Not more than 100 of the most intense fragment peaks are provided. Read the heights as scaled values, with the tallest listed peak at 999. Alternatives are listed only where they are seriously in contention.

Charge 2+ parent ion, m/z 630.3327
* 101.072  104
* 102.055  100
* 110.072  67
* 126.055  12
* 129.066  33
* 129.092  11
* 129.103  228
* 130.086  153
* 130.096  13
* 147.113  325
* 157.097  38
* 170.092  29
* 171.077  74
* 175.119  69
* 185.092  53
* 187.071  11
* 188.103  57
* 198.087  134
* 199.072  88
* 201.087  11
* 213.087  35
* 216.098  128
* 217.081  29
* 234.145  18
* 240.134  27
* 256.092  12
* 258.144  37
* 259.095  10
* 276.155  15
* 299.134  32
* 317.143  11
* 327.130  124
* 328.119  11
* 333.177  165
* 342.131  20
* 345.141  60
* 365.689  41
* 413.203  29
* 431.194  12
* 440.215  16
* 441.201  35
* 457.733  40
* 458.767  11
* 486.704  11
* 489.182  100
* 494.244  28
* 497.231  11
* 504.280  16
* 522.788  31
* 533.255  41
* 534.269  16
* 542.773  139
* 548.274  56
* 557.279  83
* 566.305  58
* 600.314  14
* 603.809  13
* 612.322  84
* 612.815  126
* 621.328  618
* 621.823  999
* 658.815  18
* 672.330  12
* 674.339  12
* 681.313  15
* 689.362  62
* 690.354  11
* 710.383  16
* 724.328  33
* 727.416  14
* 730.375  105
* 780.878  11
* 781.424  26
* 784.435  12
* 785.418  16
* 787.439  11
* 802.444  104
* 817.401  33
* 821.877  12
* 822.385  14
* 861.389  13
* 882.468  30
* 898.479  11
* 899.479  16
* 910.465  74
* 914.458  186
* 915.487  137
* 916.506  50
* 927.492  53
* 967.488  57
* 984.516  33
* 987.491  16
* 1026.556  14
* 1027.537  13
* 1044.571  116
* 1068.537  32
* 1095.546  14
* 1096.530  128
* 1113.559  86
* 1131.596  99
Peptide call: QSEILRAEGEK 99%
Mods: none | Chemical formula: C52H90N16O20 | Monoisotopic mass: 1258.6517 Da | Cleavages seen: 9 of 10 | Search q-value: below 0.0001 | Protein match: Band 7 domain-containing protein (FRAAL2120, Q0RNW7) | Residues: 196-206 | Organism: Frankia alni | Neutral mass: 1258.651 Da | Order taken from the database: A7-E8
Peak assignments: a1 (101.072), Imm-E (102.055), y1-18 (129.103), y1-17 (130.086), y1 (147.113), internal EG (187.071), a2 (188.103), b2-18 (198.087), b2-17 (199.072), internal AE (201.087), b2 (216.098), internal SE (217.081), y2-18 (258.144), y2 (276.155), a3 (317.143), b3-18 (327.130), b3-17 (328.119), y3 (333.177), b3 (345.141), b4-18 (440.215), b4-17 (441.201), y9(2+) (522.788), y5 (533.255), b10-18(2+) (548.274), b10(2+) (557.279), y10(2+) (566.305), parent-18(2+) (621.328), parent-17(2+) (621.823), y6-17 (672.330), y6 (689.362), b6-17 (710.383), b6 (727.416), b7-17 (781.424), y7-18 (784.435), y7-17 (785.418), y7 (802.444), b8-17 (910.465), b8 (927.492), b9-17 (967.488), b9 (984.516), y9-18 (1026.556), y9-17 (1027.537), y9 (1044.571), b10-18 (1095.546), b10-17 (1096.530), b10 (1113.559), y10 (1131.596)

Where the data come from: The sample was prepared from Frankia alni ACN14a. Experimental condition: strain: ACN14a. The protease here was trypsin. Instrument | Q Exactive.